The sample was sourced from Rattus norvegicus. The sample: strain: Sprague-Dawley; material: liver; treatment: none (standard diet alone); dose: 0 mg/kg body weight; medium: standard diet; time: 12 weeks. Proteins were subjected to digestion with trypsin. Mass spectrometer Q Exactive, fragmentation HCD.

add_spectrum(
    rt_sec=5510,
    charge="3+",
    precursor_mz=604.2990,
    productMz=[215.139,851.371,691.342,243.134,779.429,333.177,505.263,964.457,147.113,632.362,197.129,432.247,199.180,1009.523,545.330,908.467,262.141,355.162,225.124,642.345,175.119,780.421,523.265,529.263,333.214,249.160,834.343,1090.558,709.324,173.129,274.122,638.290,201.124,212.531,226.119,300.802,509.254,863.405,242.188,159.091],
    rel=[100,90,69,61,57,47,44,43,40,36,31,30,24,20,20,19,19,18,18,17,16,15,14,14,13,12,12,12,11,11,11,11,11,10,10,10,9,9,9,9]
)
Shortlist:
1. IKEN(+0.98)GVC(+57.02)TEFSLVADK [0.90]
Calculated mass: 1809.8819 Da
Explained intensity: 35%
Bond coverage: 11 of 15
Stretches of unproven order: I1-K2, E3-V6
Interpreted peaks:
ion	m/z
y1 +K	147.113
y2 +D	262.141
y3 +A	333.177
y4 +V	432.247
y5 +L	545.330
y6 +S	632.362
y7 +F	779.429
y8 +E	908.467
y9 +T	1009.523
y9++	505.263
b2 +IK	242.188
b6	642.345